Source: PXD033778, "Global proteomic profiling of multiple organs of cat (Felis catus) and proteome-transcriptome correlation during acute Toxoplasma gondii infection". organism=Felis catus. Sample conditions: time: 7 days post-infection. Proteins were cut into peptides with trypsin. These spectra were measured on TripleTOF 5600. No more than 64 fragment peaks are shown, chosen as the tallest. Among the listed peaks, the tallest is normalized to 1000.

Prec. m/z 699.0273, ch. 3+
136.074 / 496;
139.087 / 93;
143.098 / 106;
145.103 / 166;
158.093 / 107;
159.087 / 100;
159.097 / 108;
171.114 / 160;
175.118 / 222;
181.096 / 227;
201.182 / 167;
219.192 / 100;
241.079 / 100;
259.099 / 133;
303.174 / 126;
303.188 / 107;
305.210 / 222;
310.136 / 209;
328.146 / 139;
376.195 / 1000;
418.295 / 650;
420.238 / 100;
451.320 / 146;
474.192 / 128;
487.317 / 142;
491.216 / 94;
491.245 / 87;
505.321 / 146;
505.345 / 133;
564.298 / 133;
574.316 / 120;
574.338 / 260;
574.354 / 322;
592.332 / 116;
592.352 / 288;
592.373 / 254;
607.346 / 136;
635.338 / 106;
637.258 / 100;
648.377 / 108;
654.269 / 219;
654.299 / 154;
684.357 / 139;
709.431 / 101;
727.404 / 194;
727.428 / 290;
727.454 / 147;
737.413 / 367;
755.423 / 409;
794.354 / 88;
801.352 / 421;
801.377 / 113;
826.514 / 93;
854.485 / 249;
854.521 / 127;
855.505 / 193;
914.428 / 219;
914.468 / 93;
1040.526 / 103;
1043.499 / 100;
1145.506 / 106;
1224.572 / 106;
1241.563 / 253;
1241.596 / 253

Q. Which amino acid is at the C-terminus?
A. Arginine, symbol R.

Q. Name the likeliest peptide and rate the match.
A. {"[+304.2054]-ISSYVPTELFYDGSGR": 0.99}

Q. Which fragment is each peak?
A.
175.118: y(1) +R
376.195: y(4) +GSG
491.216: y(5) +D
654.269: y(6) +Y
801.352: y(7) +F
914.428: y(8) +L
1043.499: y(9) +E
1241.563: y(11) +PT
418.295: b(1) +[+304.2054]-I
505.321: b(2) +S
592.352: b(3) +S
755.423: b(4) +Y
854.485: b(5) +V
158.093: y(1)-NH3
474.192: y(5)-NH3
637.258: y(6)-NH3
1224.572: y(11)-NH3
487.317: b(2)-H2O
574.354: b(3)-H2O
737.413: b(4)-H2O
727.428: a(4)
310.136: PTE-H2O internal
328.146: PTE internal
491.245: TELF internal
136.074: imm. Y
305.210: intact tag

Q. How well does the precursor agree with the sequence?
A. The calculated m/z is 699.0265, so the error is +1.2 ppm.

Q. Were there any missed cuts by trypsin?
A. It has none.

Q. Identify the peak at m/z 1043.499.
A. The signal at m/z 1043.499 corresponds to y(9), namely the last 9 residues (ELFYDGSGR), charge 1+.